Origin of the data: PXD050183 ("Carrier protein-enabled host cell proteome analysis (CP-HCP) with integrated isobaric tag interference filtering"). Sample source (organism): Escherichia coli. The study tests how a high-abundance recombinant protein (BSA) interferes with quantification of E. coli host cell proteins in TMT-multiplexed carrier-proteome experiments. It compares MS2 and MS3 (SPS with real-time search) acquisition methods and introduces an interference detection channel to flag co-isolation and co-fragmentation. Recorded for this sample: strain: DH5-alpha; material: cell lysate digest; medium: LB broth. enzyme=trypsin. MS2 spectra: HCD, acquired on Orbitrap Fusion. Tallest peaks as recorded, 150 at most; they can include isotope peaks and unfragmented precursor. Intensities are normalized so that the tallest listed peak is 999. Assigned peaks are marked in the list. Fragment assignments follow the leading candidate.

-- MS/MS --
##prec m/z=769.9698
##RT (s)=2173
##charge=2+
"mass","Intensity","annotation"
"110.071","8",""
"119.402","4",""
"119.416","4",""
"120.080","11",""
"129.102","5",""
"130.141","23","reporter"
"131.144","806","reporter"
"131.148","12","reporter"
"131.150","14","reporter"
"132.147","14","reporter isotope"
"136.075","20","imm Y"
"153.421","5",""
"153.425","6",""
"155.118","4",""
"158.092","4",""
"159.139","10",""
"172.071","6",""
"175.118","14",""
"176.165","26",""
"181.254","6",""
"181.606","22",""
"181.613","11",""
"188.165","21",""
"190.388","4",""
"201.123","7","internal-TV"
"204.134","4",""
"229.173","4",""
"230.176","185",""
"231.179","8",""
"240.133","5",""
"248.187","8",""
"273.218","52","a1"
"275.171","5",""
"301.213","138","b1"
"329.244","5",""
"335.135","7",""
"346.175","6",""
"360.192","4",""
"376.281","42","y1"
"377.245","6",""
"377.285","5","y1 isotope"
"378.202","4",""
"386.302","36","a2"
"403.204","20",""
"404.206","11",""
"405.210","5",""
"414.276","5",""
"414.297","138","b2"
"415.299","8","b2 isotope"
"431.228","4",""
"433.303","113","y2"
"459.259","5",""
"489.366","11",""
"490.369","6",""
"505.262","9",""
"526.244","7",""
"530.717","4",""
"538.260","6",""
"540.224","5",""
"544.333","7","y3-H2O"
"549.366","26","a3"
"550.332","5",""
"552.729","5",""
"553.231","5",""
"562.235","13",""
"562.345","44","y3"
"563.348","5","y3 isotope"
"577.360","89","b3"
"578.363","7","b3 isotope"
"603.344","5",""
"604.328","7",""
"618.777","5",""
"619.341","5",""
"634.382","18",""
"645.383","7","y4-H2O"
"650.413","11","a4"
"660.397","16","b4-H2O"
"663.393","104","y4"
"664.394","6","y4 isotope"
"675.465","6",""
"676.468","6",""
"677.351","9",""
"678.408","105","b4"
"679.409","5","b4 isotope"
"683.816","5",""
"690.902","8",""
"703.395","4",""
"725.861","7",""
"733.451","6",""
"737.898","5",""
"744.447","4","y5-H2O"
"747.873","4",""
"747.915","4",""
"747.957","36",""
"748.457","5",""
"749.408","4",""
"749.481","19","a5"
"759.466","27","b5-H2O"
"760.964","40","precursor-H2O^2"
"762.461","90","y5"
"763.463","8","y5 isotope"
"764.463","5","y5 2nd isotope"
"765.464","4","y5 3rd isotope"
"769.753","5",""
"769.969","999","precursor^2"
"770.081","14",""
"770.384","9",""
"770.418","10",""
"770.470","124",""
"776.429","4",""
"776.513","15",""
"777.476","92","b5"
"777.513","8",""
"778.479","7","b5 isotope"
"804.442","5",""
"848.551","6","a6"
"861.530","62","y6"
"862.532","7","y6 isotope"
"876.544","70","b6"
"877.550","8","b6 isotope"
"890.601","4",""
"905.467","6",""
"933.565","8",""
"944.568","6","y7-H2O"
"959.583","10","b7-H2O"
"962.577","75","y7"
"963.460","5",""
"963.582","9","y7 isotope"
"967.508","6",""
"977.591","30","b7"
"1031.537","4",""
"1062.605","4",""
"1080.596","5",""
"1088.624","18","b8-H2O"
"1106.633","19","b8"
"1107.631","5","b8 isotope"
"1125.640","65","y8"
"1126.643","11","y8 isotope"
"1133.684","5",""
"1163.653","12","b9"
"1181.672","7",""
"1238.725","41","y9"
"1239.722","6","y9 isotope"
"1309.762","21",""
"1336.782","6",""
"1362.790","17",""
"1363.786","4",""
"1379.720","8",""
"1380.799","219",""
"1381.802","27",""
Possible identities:
- [+229.1629]-ALYTVVTEGK[+229.1629] [0.99]
Mods: a TMT 6/10/11-plex tag on the N-terminus and a TMT 6/10/11-plex tag on K10
Chemical formula: C65[13C]8H121N13[15N]2O20
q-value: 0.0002
Protein's organism: Escherichia coli
Residues the ladder does not order: none